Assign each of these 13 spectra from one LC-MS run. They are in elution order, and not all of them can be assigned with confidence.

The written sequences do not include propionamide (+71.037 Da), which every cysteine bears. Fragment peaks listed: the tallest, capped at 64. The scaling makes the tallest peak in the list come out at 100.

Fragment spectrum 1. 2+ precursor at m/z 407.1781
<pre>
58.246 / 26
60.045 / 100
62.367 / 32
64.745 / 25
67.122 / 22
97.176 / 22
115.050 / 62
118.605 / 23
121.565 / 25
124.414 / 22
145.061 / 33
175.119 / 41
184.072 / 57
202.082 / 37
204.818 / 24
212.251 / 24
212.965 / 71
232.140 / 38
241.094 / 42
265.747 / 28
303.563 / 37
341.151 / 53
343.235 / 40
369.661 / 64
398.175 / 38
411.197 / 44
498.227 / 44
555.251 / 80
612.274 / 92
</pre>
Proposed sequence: no reliable match
Neutral mass: 812.342 Da

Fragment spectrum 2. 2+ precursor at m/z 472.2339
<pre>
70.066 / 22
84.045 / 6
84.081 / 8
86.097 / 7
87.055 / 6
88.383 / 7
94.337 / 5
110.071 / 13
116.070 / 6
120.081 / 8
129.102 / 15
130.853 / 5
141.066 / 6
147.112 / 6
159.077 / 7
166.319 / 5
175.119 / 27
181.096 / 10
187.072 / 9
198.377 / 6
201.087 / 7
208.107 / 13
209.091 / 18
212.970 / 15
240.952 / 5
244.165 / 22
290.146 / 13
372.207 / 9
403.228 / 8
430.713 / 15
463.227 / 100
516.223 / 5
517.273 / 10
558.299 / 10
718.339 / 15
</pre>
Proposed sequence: QPSNNLDR
Assignment confidence: 90%
Modified residues: none
Protein's organism: Bos taurus
Neutral mass: 942.453 Da
Annotated peaks: 175.119 -> y1, 290.146 -> y2, 403.228 -> y3, 517.273 -> y4, 208.107 -> b2-H2O, 209.091 -> b2-NH3, 463.227 -> p-H2O++, 70.066 -> immonium P, 84.045 -> immonium Q-NH3, 86.097 -> immonium L/I, 87.055 -> immonium N

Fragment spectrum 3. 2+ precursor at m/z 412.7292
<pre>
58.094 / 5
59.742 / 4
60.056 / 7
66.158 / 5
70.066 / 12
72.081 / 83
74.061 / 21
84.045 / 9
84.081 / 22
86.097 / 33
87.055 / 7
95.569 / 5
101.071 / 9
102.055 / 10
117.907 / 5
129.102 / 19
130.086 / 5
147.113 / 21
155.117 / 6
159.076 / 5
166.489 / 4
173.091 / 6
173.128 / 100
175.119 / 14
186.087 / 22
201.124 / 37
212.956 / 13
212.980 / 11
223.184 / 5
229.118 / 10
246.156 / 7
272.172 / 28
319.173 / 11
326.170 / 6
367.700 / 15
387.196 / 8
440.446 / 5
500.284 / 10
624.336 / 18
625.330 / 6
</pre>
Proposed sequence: no peptide assigned
Neutral mass: 823.444 Da

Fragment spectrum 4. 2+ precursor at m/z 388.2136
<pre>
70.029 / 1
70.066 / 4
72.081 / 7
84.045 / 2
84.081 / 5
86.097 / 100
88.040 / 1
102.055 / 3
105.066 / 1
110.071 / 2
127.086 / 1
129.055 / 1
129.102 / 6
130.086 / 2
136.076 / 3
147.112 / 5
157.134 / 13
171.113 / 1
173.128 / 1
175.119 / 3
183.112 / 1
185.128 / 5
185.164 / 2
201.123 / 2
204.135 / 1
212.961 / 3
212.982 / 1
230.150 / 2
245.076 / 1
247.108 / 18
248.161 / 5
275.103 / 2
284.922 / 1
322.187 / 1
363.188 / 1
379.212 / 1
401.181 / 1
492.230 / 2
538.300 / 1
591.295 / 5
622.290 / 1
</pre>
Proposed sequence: ALVEDTK
Assignment confidence: 85%
Modified residues: none
Protein's organism: Bos taurus
Neutral mass: 774.413 Da
Annotated peaks: 147.112 -> y1, 248.161 -> y2, 363.188 -> y3, 492.230 -> y4, 591.295 -> y5, 185.128 -> b2, 129.102 -> y1-H2O, 130.086 -> y1-NH3, 230.150 -> y2-H2O, 157.134 -> a2, 379.212 -> p-H2O++, 245.076 -> internal-ED, 72.081 -> immonium V, 84.045 -> immonium E-H2O, 84.081 -> immonium K-NH3, 86.097 -> immonium L/I, 88.040 -> immonium D, 102.055 -> immonium E

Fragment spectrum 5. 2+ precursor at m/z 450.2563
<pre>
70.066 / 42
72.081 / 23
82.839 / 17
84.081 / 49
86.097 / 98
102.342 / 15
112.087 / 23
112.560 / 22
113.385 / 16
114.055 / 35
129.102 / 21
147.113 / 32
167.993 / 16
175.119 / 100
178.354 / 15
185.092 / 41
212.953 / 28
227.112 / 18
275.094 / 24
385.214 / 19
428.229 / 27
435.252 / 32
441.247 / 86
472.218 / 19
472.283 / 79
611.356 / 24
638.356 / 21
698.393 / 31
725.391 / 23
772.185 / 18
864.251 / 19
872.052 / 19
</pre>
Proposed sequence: (+42.01)-AASRPLSR
Assignment confidence: 65%
Neutral mass: 898.498 Da
Annotated peaks: 175.119 -> y1, 472.283 -> y4, 114.055 -> b1, 185.092 -> b2, 428.229 -> b4, 638.356 -> b6, 725.391 -> b7, 611.356 -> y5-NH3, 698.393 -> y6-NH3, 385.214 -> y7-NH3++, 441.247 -> p-H2O++, 70.066 -> immonium P, 86.097 -> immonium L/I, 112.087 -> immonium R-NH3

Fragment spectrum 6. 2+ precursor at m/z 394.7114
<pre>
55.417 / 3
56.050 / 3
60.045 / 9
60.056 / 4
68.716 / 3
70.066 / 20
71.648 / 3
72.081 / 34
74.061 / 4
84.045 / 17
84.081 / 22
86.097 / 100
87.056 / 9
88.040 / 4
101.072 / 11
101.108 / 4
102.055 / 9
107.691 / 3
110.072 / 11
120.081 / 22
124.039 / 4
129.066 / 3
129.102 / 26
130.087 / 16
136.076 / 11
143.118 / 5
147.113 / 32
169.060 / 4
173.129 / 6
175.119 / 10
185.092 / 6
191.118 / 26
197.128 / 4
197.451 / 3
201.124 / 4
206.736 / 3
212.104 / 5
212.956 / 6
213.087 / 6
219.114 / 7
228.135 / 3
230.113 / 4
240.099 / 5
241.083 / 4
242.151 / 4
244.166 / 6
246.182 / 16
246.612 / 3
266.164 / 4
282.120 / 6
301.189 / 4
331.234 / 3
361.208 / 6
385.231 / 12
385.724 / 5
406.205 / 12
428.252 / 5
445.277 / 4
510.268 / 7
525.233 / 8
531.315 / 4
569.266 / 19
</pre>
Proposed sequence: QEGLDVK
Assignment confidence: 65%
Neutral mass: 787.408 Da
Annotated peaks: 147.113 -> y1, 246.182 -> y2, 361.208 -> y3, 531.315 -> y5, 266.164 -> y5++, 129.102 -> y1-H2O, 130.087 -> y1-NH3, 240.099 -> b2-H2O, 241.083 -> b2-NH3, 525.233 -> b5-H2O, 101.072 -> a1, 230.113 -> a2, 72.081 -> immonium V, 84.045 -> immonium E-H2O, 84.081 -> immonium K-NH3, 86.097 -> immonium L/I, 88.040 -> immonium D, 101.108 -> immonium K, 102.055 -> immonium E

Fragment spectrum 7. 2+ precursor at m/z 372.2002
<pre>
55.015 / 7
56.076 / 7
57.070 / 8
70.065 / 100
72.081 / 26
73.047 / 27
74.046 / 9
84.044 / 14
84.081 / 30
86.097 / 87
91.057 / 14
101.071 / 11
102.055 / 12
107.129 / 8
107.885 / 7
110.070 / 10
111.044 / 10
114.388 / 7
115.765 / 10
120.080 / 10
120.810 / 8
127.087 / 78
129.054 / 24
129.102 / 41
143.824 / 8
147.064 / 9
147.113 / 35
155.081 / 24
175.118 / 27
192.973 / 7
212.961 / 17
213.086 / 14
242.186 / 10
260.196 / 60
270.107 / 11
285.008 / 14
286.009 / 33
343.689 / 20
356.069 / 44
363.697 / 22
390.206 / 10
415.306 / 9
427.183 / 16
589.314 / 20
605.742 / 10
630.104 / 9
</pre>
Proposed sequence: GPDVDIK
Assignment confidence: 65%
Neutral mass: 742.386 Da
Annotated peaks: 147.113 -> y1, 260.196 -> y2, 589.314 -> y5, 343.689 -> y6++, 155.081 -> b2, 270.107 -> b3, 129.102 -> y1-H2O, 242.186 -> y2-H2O, 127.087 -> a2, 213.086 -> internal-PD, 427.183 -> internal-PDVD, 70.065 -> immonium P, 72.081 -> immonium V, 84.081 -> immonium K-NH3, 86.097 -> immonium L/I

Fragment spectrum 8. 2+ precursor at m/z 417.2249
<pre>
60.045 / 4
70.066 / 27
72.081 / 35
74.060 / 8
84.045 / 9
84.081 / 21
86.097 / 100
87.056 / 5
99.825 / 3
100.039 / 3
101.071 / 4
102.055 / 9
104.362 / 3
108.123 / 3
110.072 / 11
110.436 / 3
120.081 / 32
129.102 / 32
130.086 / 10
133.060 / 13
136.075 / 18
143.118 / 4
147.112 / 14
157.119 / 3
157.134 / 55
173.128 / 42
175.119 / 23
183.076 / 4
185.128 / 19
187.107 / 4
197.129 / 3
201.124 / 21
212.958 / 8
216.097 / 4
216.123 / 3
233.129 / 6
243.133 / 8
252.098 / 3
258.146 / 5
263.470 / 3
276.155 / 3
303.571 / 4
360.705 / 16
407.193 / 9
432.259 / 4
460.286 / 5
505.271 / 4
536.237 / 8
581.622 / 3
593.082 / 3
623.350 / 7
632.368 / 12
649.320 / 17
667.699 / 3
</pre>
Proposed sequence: ALIEMEK
Assignment confidence: 90%
Modified residues: none
Protein's organism: Bos taurus
Neutral mass: 832.435 Da
Annotated peaks: 147.112 -> y1, 276.155 -> y2, 407.193 -> y3, 536.237 -> y4, 649.320 -> y5, 185.128 -> b2, 129.102 -> y1-H2O, 130.086 -> y1-NH3, 258.146 -> y2-H2O, 157.134 -> a2, 84.045 -> immonium E-H2O, 84.081 -> immonium K-NH3, 86.097 -> immonium L/I, 102.055 -> immonium E

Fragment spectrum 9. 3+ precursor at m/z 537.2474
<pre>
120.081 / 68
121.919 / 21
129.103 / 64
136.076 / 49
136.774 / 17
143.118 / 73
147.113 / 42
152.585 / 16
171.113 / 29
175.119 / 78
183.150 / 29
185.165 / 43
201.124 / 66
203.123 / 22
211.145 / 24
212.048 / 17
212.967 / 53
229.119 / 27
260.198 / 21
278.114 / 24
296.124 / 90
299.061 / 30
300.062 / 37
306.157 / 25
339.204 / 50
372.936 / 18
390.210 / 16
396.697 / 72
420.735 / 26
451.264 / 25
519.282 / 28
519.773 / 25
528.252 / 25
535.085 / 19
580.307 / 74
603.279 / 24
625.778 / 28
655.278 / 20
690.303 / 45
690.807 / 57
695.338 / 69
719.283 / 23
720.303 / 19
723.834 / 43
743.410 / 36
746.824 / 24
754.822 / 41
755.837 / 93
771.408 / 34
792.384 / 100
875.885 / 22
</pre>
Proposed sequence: unassigned
Neutral mass: 1608.720 Da

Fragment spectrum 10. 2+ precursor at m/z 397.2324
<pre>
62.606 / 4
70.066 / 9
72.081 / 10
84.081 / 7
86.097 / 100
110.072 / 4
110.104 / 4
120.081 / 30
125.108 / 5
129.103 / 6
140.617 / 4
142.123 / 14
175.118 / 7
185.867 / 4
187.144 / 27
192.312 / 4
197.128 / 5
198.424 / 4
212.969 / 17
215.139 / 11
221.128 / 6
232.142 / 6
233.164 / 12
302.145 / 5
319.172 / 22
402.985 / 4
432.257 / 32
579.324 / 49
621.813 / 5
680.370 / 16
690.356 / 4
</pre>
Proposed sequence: LTFISGR
Assignment confidence: 98%
Modified residues: none
Protein's organism: Bos taurus
Neutral mass: 792.450 Da
Annotated peaks: 175.118 -> y1, 232.142 -> y2, 319.172 -> y3, 432.257 -> y4, 579.324 -> y5, 680.370 -> y6, 215.139 -> b2, 302.145 -> y3-NH3, 197.128 -> b2-H2O, 187.144 -> a2, 86.097 -> immonium L/I, 120.081 -> immonium F

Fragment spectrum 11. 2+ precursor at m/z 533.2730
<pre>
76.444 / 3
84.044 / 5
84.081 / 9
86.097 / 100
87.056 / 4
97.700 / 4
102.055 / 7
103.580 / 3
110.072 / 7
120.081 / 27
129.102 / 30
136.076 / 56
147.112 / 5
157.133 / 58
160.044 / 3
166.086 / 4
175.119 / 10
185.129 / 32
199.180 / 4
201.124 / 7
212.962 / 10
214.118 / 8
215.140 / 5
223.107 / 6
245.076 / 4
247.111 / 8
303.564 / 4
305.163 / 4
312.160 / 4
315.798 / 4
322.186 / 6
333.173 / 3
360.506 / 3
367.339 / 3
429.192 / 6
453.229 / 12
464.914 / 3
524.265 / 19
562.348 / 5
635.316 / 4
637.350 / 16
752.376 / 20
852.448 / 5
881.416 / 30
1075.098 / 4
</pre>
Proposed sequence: unidentified
Neutral mass: 1064.531 Da

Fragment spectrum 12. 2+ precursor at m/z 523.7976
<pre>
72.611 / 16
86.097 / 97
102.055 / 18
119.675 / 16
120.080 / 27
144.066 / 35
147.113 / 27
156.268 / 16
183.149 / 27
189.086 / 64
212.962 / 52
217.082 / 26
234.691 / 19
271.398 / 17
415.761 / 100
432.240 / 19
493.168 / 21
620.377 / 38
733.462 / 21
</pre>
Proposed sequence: DTPLNIFVK
Assignment confidence: 85%
Modified residues: none
Protein's organism: Bos taurus
Neutral mass: 1045.581 Da
Annotated peaks: 147.113 -> y1, 620.377 -> y5, 733.462 -> y6, 415.761 -> y7++, 217.082 -> b2, 189.086 -> a2, 86.097 -> immonium L/I, 120.080 -> immonium F

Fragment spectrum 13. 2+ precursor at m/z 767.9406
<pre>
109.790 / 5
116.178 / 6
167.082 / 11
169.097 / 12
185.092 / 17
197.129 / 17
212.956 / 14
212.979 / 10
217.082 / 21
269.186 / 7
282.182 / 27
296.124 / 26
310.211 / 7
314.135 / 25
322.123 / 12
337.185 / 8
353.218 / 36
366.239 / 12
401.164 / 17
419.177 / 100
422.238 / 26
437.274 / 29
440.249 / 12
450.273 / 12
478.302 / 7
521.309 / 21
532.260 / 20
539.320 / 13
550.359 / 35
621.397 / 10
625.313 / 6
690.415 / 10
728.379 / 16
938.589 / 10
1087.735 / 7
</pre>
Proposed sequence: unassigned
Neutral mass: 1533.867 Da

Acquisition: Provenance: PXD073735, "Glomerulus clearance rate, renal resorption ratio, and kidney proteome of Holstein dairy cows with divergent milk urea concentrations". Origin (species): Bos taurus. The sample: strain: German Holstein; material: kidney cortex and medulla; medium: total mixed ration, 15% crude protein. The digestion used trypsin. Data acquired on Q Exactive HF.